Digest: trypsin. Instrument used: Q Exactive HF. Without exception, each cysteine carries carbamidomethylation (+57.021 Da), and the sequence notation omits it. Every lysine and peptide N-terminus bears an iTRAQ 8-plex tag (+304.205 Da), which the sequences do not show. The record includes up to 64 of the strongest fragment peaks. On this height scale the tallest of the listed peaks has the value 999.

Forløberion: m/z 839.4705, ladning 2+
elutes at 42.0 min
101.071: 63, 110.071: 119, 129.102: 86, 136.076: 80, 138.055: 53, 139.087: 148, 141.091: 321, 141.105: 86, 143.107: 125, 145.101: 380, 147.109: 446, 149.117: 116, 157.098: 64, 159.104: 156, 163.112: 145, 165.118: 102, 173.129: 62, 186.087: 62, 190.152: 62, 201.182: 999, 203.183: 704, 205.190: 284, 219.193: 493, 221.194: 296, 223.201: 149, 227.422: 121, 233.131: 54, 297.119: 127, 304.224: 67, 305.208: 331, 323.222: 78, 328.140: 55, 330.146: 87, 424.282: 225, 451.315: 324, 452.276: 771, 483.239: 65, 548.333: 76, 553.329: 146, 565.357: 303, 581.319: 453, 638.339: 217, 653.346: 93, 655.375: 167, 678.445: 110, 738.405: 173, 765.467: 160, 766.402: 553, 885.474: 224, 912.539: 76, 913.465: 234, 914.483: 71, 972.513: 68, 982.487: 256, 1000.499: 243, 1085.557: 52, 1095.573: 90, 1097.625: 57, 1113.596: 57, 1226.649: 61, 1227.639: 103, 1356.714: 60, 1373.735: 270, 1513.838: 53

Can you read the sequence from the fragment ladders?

The neutral mass of the precursor (m/z 839.4705, 2+) is 1676.926 Da.

Series: y; read from: C-terminus; start: water plus a proton (19.018):
y1 451.315: +432.297 = K(+304.21)
y2 565.357: +114.042 = N
y3 678.445: +113.088 = L/I
y4 765.467: +87.022 = S
y5 912.539: +147.072 = F
y7 1097.625: +185.086 = maybe A + N, or G + Q; order not shown
y8 1226.649: +129.024 = E
Between the last y ion and the whole peptide (MH+): 451.28 = F with the terminal +304.21

We read the b series from the N-terminus, starting from a proton (1.007):
b1 452.276: +451.269 = F with the terminal +304.21
b2 581.319: +129.043 = E
b3 638.339: +57.020 = G
b4 766.402: +128.063 = Q
b5 913.465: +147.063 = F
b6 1000.499: +87.034 = S
b7 1113.596: +113.097 = L/I
b8 1227.639: +114.043 = N
Spacing between the final b ion and MH+ minus water: 432.28 = K(+304.21)

Match: FEGQFSINK, calculated mass 1676.935 Da. The steps do not tell L from I, so the letters chosen there are not shown by the ladders.

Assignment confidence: secure, 99%
Peaks accounted for:
ion	m/z
y1	451.315
y2	565.357
y3	678.445
y4	765.467
y5	912.539
y7	1097.625
y8	1226.649
b1	452.276
b2	581.319
b3	638.339
b4	766.402
b5	913.465
b6	1000.499
b7	1113.596
b8	1227.639
y2-17	548.333
b6-18	982.487
b7-18	1095.573
a1	424.282
a2	553.329
a4	738.405
a5	885.474
immonium Q	101.071
tag ion	305.208